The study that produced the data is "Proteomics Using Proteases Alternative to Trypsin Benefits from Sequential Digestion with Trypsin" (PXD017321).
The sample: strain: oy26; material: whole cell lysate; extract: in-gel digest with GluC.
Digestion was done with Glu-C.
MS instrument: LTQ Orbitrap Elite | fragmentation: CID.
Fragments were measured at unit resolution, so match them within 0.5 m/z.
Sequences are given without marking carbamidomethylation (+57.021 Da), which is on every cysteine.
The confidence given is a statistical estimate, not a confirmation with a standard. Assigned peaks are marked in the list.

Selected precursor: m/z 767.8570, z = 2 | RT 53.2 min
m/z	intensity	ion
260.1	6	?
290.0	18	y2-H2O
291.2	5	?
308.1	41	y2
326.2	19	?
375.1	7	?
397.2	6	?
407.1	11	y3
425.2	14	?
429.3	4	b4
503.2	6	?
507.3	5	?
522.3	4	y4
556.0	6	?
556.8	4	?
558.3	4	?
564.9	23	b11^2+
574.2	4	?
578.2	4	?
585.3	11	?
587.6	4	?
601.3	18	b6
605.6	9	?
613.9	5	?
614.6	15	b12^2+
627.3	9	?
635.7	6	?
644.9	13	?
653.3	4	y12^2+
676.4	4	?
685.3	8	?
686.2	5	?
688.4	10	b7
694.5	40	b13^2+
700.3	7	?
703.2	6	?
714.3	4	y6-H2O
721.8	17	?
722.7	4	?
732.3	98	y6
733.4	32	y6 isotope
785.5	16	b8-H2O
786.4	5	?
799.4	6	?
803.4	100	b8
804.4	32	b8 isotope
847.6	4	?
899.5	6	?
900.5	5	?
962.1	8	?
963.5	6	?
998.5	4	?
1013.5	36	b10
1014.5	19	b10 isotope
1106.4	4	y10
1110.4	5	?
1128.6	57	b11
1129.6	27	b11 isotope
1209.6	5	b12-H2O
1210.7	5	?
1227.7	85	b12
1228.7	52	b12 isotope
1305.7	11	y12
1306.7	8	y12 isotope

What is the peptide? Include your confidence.
1) TKAKGDSDPLDVCE | 0.99

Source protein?
Inorganic pyrophosphatase (ppa1, P19117), residues 112 to 125.

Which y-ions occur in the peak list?
y2, y3, y4, y6, y10 and y12.